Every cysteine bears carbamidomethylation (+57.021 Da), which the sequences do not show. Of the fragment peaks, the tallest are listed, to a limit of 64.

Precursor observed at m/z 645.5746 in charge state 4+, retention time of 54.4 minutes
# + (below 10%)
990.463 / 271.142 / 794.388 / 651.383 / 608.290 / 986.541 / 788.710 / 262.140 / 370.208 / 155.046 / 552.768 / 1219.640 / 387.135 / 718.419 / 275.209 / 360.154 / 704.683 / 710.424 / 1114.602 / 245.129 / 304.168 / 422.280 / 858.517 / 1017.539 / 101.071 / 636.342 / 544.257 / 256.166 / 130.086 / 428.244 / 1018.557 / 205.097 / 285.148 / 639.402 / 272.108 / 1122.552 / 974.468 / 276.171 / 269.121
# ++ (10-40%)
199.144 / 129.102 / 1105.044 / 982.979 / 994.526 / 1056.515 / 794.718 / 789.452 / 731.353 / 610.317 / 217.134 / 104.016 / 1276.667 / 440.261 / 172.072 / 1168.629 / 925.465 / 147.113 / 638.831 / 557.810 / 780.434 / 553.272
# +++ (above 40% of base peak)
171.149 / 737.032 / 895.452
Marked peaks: imm. Q 101.071 | y1-H2O 129.102 | y1-NH3 130.086 | y1 147.113 | a2 171.149 | int GN 172.072 | b2 199.144 | int PF-CO 217.134 | int PF 245.129 | b3 256.166 | int VGN 271.142 | y2 275.209 | int FK 276.171 | int PFD 360.154 | b4 370.208 | y3 422.280 | y9-NH3^2+ 553.272 | y10^2+ 610.317 | y11^2+ 638.831 | y5 651.383 | y18^3+ 704.683 | y19^3+ 737.032 | y6 780.434 | y7 895.452 | y16^2+ 925.465 | y17-NH3^2+ 974.468 | y17^2+ 982.979 | y8 994.526 | y18^2+ 1056.515 | y19^2+ 1105.044 | y10 1219.640 | y11 1276.667
Top hit: VVGNPFDSKTEQGPQVDETQFKK as its M+1 isotope, probability 90%
Share of listed intensity explained: 69% | Cleavages seen: 15 of 22 | Organism: Homo sapiens | Precursor neutral mass: 2578.269 Da (M+1 peak) | Order taken from the database: S8-Q12, P14-Q15, T19-Q20

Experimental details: Source organism: Homo sapiens. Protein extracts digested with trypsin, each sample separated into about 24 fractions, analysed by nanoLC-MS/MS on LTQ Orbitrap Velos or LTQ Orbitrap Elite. Protease: trypsin. Spectra were acquired by HCD fragmentation.